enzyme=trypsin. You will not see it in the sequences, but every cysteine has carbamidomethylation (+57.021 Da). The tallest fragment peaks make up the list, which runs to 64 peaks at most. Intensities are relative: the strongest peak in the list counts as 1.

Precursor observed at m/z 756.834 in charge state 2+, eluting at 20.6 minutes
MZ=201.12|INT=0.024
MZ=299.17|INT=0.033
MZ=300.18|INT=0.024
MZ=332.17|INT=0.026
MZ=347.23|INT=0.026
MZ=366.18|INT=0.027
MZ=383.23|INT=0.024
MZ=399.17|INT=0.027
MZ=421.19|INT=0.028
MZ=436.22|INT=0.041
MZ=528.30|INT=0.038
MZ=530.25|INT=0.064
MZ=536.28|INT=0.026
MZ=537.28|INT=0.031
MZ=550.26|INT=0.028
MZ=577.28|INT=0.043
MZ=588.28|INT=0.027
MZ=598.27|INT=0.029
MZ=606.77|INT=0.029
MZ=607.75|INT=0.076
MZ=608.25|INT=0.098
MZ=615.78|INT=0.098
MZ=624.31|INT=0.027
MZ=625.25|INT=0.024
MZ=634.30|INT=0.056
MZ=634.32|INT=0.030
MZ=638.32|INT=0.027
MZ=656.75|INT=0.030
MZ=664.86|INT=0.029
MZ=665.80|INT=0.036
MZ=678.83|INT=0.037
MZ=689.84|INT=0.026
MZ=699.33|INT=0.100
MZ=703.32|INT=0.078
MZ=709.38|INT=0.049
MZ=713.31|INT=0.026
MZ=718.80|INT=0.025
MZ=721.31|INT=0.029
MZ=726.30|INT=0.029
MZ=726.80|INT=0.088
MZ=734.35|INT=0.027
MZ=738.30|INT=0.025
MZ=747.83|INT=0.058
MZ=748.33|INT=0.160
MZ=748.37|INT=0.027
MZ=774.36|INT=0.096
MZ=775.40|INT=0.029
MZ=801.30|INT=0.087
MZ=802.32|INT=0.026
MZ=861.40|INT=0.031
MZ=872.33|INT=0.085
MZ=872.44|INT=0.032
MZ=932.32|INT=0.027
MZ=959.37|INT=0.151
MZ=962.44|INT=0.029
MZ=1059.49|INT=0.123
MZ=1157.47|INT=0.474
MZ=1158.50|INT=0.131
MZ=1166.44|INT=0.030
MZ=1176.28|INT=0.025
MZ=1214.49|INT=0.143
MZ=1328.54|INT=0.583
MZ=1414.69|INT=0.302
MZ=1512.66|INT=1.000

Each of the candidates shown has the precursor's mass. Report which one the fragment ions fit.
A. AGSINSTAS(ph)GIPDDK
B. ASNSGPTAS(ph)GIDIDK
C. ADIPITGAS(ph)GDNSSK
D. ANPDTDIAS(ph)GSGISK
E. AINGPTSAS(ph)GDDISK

Answer: E
Counting the matched b and y ions gives 2 for A, 1 for B, 1 for C, 3 for D and 13 for E.

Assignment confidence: 99%
Fragment assignments: 201.12 = int(IS), 299.17 = b3, 347.23 = y3, 436.22 = b5-NH3, 530.25 = y11-H3PO4++, 536.28 = b6-H2O, 577.28 = y5, 607.75 = y12++, 608.25 = y12++ isotope, 615.78 = y13-H3PO4++, 624.31 = b7-NH3, 634.30 = y6, 703.32 = y7-H3PO4, 721.31 = y14++, 747.83 = precursor-H2O++, 748.33 = precursor-NH3++, 774.36 = y8-H3PO4, 801.30 = y7, 861.40 = y9-H3PO4, 872.33 = y8, 959.37 = y9, 962.44 = y10-H3PO4, 1059.49 = y11-H3PO4, 1157.47 = y11, 1166.44 = b12, 1214.49 = y12, 1328.54 = y13, 1512.66 = precursor